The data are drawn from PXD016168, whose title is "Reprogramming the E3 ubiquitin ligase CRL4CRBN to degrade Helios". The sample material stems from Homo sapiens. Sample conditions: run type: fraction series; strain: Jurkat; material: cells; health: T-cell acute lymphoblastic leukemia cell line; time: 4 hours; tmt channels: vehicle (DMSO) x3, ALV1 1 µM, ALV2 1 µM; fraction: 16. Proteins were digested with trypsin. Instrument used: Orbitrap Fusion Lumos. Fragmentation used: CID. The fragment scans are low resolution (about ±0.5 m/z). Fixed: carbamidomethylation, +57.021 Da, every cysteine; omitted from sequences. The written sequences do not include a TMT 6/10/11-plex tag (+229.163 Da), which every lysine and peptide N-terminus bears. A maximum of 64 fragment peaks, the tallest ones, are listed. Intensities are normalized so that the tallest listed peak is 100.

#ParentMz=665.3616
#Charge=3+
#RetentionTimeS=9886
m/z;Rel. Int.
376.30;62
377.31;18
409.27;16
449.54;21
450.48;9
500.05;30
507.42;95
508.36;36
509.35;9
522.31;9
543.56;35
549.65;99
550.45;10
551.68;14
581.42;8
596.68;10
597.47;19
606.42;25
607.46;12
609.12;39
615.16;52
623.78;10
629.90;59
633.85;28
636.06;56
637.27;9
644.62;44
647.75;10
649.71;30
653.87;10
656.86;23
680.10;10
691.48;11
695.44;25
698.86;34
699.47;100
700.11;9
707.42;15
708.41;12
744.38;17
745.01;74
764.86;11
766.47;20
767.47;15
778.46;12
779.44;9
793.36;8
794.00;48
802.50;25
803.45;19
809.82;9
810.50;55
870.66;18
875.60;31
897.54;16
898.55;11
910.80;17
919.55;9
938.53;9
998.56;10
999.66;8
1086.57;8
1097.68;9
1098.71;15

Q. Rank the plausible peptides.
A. M(ox)PSLQPVVMCVMK - 99%

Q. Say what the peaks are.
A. 376.30 (y1+), 500.05 (b7++), 507.42 (y2+), 508.36 (y2+ M+1), 549.65 (b8++), 606.42 (y3+), 607.46 (y3+ M+1), 615.16 (b9++), 744.38 (b11++), 766.47 (y4+), 802.50 (b5+), 809.82 (y12++ or b12++), 897.54 (y5+), 898.55 (y5+ M+1), 998.56 (b7+), 999.66 (b7+ M+1), 1097.68 (b8+)

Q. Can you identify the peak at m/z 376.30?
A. The ion observed at m/z 376.30 is y1+. It represents the last residue (K), charge 1+.

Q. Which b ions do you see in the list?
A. b5, b7, b8, b9 and b11.

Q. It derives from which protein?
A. Negative elongation factor B (NELFB, Q8WX92), residues 106 to 118.

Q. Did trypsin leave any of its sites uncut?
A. No missed cleavages.